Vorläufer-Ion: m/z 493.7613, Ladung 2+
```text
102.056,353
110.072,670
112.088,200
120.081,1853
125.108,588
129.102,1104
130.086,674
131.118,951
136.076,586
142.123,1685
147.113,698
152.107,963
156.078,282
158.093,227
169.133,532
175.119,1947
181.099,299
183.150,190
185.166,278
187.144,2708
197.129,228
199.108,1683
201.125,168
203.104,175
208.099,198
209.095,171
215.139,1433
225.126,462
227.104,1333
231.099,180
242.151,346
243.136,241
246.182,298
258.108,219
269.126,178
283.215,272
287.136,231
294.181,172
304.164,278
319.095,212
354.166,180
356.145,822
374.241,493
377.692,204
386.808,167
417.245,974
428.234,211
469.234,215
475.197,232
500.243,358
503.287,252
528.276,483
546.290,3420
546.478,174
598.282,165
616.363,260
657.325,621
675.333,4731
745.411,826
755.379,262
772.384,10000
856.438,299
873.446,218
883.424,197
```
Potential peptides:
1) LTPEEIER - 0.99
PTMs: none | Elemental formula: C42H71N11O16 | Calculated monoisotopic mass: 985.5080 Da | Mass error: +0.0 ppm | Intensity explained: 65% | Source protein: Endoplasmic reticulum chaperone BiP (Hspa5, P06761) | Position in protein: 533-540 | Organism: Rattus norvegicus | Residues whose order the peaks leave open: L1-T2
Annotation: Imm-E at 102.056 | Imm-R-NH3 at 112.088 | y1-NH3 at 158.093 | y1 at 175.119 | TP-H2O internal at 181.099 | a2 at 187.144 | b2-H2O at 197.129 | TP internal at 199.108 | b2 at 215.139 | EI-H2O internal at 225.126 | PE internal at 227.104 | EI internal at 243.136 | y2-NH3 at 287.136 | b3-H2O at 294.181 | y2 at 304.164 | PEE internal at 356.145 | y6-H2O^2 at 377.692 | y3 at 417.245 | y4-H2O at 528.276 | y4 at 546.290 | y5-H2O at 657.325 | y5 at 675.333 | y6 at 772.384

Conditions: The sample was sourced from Rattus norvegicus. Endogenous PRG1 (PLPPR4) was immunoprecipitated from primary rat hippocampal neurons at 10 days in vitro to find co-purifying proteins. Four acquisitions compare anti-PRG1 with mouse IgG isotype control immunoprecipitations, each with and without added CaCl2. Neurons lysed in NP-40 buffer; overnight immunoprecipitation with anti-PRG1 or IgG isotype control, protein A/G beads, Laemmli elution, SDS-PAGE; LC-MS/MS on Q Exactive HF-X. Sample details: material: primary hippocampal neurons, immunoprecipitate; time: 10 days in vitro. Enzyme: trypsin. Which instrument? Q Exactive HF-X. Multiply charged fragments may be listed at their singly charged m/z, since the data were charge-deconvoluted.